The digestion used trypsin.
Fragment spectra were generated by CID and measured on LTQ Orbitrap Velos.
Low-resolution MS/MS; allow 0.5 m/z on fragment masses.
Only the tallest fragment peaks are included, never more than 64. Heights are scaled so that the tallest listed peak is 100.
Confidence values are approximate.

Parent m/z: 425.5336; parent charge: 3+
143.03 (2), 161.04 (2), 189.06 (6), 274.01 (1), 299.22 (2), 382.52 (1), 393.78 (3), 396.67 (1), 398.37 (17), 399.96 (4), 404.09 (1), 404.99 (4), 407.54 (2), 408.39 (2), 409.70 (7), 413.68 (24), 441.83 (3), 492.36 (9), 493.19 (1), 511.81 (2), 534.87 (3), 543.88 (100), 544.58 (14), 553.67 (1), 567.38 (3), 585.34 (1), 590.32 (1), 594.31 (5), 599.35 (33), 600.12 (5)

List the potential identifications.
STCTGVEM(+15.99)FRK
Match confidence: 99%

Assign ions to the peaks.
161.04: a2, 189.06: b2, 441.83: y7 2+, 492.36: y8 2+, 534.87: y9-H2O 2+, 543.88: y9 2+, 594.31: y10 2+

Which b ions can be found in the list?
b2.

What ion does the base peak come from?
The peak at m/z 543.88 is the ion y9 2+, which here means the last 9 residues (CTGVEMFRK), charge 2+.